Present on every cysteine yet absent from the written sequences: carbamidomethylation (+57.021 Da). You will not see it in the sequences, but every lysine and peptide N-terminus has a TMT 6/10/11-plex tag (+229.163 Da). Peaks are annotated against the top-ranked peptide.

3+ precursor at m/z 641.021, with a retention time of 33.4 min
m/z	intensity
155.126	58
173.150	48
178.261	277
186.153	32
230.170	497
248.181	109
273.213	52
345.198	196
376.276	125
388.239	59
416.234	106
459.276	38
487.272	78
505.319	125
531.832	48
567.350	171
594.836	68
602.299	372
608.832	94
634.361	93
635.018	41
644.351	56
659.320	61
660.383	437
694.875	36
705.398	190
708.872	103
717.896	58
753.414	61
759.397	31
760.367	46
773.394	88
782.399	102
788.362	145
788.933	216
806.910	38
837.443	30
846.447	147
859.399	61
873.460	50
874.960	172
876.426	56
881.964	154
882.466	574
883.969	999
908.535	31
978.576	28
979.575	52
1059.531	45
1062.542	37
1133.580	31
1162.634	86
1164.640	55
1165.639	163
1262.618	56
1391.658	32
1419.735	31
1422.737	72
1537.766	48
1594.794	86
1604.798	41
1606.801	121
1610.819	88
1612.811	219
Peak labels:
y1	376.28
y2	505.32
y3	634.36
y4	705.40
y5²⁺	531.83
y6²⁺	567.35
y8²⁺	660.38
y9²⁺	717.90
y10²⁺	753.41
y11²⁺	788.93
b1	345.20
b2	416.23
b3	487.27
b4	602.30
b5	659.32
b6	788.36
b7	859.40
b8²⁺	608.83
b9²⁺	644.35
b10²⁺	708.87
b11²⁺	773.39
a2	388.24
a3	459.28
a6	760.37
precursor-H2O³⁺	635.02
cleaved tag	230.17
Candidate sequences:
- DAADGEAKAEEK | almost certain, 99%
Modified residues: only the fixed ones
Explained intensity: 45%
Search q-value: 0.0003
Stretches of unproven order: none

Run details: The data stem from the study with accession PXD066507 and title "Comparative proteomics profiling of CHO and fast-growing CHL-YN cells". The sample originates from Cricetulus griseus. Cleavage enzyme: trypsin. For these measurements the instrument was Orbitrap Fusion Lumos and fragmentation was done by HCD.